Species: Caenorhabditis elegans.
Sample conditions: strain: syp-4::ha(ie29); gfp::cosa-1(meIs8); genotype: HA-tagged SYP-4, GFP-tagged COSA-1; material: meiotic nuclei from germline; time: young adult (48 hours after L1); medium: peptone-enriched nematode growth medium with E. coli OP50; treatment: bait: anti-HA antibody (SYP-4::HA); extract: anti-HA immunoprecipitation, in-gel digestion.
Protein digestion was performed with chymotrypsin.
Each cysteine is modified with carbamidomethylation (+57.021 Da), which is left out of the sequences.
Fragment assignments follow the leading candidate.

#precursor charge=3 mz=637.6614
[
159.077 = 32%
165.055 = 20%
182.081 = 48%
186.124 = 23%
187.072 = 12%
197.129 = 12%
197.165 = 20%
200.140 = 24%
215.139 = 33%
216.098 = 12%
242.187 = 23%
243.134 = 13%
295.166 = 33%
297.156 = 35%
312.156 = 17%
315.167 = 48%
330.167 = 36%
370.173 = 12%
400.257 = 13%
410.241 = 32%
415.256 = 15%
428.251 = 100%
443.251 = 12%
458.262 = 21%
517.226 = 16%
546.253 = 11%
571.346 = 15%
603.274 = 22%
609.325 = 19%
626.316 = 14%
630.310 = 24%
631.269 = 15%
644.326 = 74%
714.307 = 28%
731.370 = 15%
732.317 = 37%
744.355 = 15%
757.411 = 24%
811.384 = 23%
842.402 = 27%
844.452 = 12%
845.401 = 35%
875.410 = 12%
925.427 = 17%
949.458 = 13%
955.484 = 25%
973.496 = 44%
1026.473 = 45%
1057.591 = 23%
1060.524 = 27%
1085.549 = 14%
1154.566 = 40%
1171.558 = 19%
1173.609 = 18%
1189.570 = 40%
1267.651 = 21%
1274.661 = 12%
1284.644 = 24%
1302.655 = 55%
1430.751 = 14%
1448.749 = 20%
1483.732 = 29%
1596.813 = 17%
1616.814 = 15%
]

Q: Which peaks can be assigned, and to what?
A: 159.077 -> a2 | 182.081 -> y1 | 186.124 -> int GK | 187.072 -> b2 | 197.129 -> int IT-H2O | 200.140 -> int AK | 215.139 -> int IT | 216.098 -> int TN | 242.187 -> int KI | 243.134 -> int EL | 295.166 -> y2 | 297.156 -> b3-H2O | 312.156 -> int ITD-H2O | 315.167 -> b3 | 330.167 -> int ITD | 400.257 -> a4 | 410.241 -> b4-H2O | 428.251 -> b4 | 443.251 -> int ITDI | 458.262 -> int KITD | 609.325 -> y5 | 626.316 -> b6-H2O | 644.326 -> b6 | 757.411 -> b7 | 811.384 -> y7 | 925.427 -> y8 | 1026.473 -> y9 | 1154.566 -> y10 | 1267.651 -> y11 | 1274.661 -> a12 | 1284.644 -> b12-H2O | 1302.655 -> b12 | 1483.732 -> y13 | 1596.813 -> y14 | 1616.814 -> b15

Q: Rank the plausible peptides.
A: DAKITDIKTNSDGKELY 99%

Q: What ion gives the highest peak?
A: At m/z 428.251 the ion is b4, which denotes the first 4 residues (DAKI), charge 1+.